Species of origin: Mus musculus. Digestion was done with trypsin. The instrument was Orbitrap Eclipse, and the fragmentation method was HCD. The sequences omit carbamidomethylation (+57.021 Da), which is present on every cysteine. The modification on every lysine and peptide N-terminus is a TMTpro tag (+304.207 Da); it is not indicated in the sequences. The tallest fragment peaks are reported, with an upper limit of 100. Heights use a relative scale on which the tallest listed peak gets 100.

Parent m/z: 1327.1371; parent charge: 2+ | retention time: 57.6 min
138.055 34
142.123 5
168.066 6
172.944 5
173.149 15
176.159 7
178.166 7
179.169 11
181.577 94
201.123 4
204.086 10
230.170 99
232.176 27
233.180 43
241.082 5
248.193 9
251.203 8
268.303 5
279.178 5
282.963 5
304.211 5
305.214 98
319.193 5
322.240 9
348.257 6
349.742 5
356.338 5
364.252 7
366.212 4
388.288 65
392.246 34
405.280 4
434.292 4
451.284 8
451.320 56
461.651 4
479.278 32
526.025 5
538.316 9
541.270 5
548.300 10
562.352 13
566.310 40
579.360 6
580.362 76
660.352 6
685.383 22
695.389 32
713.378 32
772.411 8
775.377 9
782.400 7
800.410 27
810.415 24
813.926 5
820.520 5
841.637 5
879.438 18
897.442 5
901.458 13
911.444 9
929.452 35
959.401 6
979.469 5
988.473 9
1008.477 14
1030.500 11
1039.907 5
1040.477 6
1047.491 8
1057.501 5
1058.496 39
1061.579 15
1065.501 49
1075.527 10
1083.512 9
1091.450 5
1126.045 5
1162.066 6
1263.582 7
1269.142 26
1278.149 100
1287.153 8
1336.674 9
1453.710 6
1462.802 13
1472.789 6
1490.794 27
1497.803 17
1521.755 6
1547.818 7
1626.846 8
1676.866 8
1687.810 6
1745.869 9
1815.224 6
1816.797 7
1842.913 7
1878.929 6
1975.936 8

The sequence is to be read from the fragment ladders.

The precursor ion at m/z 1327.1371 carries charge 2+, so its neutral mass is 2652.260 Da.

Beginning at water plus a proton (19.018), read the y ions from the C-terminus:
y1 451.320: +432.302 = K(+304.21)
y2 580.362: +129.042 = E
y3 695.389: +115.027 = D
y4 810.415: +115.026 = D
From the last y ion up to MH+: 1842.85 = a gap, not read here

b series | from N-terminus | start H+ (1.007):
b1 392.246: +391.239 = S with the terminal +304.21
b2 479.278: +87.032 = S
b3 566.310: +87.032 = S
b4 713.378: +147.068 = F
b5 800.410: +87.032 = S
b6 929.452: +129.042 = E
b7 1058.496: +129.044 = E
b8 1490.794: +432.298 = K(+304.21)
b9 1547.818: +57.024 = G
b10 1676.866: +129.048 = E

From b 1676.866, y 810.415 and the neutral mass: 166.99 = S(+79.97)

Answer: the peptide is SSSFSEEKGES(ph)DDEK, with calculated mass 2652.263 Da.

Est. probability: 99%
Labelled peaks:
451.320 y1
580.362 y2
695.389 y3
810.415 y4
392.246 b1
479.278 b2
566.310 b3
713.378 b4
800.410 b5
929.452 b6
1058.496 b7
1490.794 b8
1547.818 b9
1676.866 b10
434.292 y1-NH3
562.352 y2-H2O
879.438 y5-H3PO4
959.401 y5-H2O
1008.477 y6-H3PO4
1065.501 y7-H3PO4
1497.803 y8-H3PO4
1626.846 y9-H3PO4
813.926 y9-H3PO4²⁺
1842.913 y11-H3PO4
548.300 b3-H2O
782.400 b5-H2O
911.444 b6-H2O
1040.477 b7-H2O
1472.789 b8-H2O
1745.869 b11-H3PO4
1975.936 b13-H3PO4
988.473 b13-H3PO4²⁺
364.252 a1
451.284 a2
538.316 a3
685.383 a4
772.411 a5
901.458 a6
1030.500 a7
1462.802 a8
1278.149 precursor-H3PO4²⁺
305.214 whole tag